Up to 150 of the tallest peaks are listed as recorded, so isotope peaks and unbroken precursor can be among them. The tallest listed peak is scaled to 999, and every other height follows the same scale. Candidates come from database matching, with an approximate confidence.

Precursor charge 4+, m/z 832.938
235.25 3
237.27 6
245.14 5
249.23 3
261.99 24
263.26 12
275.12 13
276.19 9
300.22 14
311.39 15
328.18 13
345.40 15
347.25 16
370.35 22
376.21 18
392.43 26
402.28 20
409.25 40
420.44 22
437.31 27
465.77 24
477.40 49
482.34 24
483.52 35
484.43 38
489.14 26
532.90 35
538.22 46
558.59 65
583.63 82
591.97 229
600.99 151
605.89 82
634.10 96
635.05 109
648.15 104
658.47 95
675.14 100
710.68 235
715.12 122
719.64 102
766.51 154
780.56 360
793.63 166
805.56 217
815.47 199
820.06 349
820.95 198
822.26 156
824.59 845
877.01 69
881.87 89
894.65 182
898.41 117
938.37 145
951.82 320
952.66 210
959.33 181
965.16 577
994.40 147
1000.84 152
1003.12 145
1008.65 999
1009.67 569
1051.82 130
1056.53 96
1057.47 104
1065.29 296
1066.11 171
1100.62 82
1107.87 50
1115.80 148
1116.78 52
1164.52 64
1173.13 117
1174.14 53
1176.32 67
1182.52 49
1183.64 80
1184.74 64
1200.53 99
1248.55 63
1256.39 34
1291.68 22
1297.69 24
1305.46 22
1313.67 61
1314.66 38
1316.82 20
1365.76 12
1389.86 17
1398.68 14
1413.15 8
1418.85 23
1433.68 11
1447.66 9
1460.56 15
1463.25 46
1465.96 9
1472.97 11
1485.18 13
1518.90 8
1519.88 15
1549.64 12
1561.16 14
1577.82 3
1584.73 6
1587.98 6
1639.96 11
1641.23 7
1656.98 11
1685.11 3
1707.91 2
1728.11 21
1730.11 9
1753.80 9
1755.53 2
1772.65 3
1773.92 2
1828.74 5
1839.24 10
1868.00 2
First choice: SIVHPSYNSNTLNNDIMLIKLKSAAS(+27.99)LNSR (65%); else SIVHPSYNSNTLNNDIMLIKLKS(+27.99)AASLNSR (15%); else SIVHPSYNSNTLNNDIMLIKLKSAASLNS(+27.99)R (5%)
Observed mass: 3327.723 Da
Peaks accounted for (first sequence): y2 +SR at 261.99 | y4 +LN at 489.14 | y6 +AS(+27.99) at 675.14 | y13(2+) at 715.12 | y14(2+) +M at 780.56 | y15(3+) +I at 558.59 | y16(2+) +D at 894.65 | y17(2+) +N at 951.82 | y17(3+) at 635.05 | y18(2+) +N at 1008.65 | y19(2+) +L at 1065.29 | y19(3+) at 710.68 | y20(2+) +T at 1115.80 | y21(2+) +N at 1173.13 | y26(3+) at 965.16 | b4 at 437.31 | b8 at 898.41 | b11 +SNT at 1200.53 | b11(2+) at 600.99 | b12 +L at 1313.67 | b22(2+) at 1248.55 | y8-H2O at 815.47 | y10-NH3 at 1057.47 | y12-H2O at 1297.69 | b7-H2O at 766.51 | b11-H2O at 1182.52 | b11-NH3 at 1183.64 | b15-H2O(2+) at 820.06 | a4 at 409.25 | y12(2+) or y6-NH3 at 658.47 | b12+i at 1314.66

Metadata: The biological source of the sample is Arabidopsis thaliana. Cleaved with trypsin. Run on LTQ Orbitrap Velos. Fragment m/z values are accurate only to about 0.5.